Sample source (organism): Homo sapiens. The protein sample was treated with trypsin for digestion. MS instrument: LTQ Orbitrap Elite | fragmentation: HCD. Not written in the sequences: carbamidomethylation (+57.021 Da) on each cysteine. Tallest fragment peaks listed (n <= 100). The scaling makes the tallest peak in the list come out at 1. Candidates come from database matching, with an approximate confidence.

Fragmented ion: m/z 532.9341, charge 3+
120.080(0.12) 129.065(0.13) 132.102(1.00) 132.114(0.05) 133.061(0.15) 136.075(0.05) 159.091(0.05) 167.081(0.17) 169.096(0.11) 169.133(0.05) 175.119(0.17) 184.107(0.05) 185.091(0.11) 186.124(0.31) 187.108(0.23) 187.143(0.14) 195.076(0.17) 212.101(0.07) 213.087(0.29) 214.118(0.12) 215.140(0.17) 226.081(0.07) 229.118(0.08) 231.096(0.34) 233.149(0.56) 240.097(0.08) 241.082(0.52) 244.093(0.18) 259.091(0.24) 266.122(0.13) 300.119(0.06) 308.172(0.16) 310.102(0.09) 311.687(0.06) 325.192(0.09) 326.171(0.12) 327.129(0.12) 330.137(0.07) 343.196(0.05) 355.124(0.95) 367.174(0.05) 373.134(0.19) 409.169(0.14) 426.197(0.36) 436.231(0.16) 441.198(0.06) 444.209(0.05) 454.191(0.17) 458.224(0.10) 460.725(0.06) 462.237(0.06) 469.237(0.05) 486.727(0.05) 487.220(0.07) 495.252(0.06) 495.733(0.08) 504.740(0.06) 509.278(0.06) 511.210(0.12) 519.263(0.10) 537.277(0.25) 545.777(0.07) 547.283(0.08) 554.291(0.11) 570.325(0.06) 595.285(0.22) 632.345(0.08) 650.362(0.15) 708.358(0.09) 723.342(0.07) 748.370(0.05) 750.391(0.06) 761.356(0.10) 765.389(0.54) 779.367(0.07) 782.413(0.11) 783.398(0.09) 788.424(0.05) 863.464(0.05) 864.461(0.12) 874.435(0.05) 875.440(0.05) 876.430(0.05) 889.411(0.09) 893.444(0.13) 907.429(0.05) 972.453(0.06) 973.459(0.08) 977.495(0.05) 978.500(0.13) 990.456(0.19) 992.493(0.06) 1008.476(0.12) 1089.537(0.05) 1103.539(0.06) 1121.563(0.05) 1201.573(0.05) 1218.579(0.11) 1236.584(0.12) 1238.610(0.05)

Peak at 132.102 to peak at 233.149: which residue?
They sit 101.047 apart, and that matches threonine (T) (residue mass 101.048).

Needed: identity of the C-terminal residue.
Leucine or isoleucine, symbol L/I.

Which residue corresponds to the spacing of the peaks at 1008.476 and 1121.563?
With a residue mass of 113.084, leucine or isoleucine (L/I) matches the gap of 113.087.

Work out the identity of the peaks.
132.10 → y1
355.12 → b3-H2O
233.15 → y2
241.08 → b2-H2O
231.10 → a2
186.12 → internal-NV-CO
259.09 → b2
373.13 → b3
990.46 → b9-H2O
244.09 → internal-EN
454.19 → b4-H2O
215.14 → y2-H2O
436.23 → internal-GLHQ
308.17 → internal-GLH
266.12 → internal-HQ
214.12 → internal-NV
511.21 → b5-H2O
1236.58 → b11
1008.48 → b9
1218.58 → b11-H2O
554.29 → y10-H2O^2+
761.36 → b7-H2O
458.22 → y4-H2O
889.41 → b8-H2O
229.12 → internal-LD
495.73 → b9-H2O^2+
779.37 → b7
226.08 → internal-EN-H2O
1103.54 → b10-H2O
504.74 → b9^2+
907.43 → b8
343.20 → y3-H2O
367.17 → internal-HQT
469.24 → y8-H2O^2+
1121.56 → b10

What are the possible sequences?
EENVGLHQTLDQTL
Confidence: firm

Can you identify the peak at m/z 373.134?
Peak at m/z 373.134, assigned b3: the first 3 residues (EEN), charge 1+.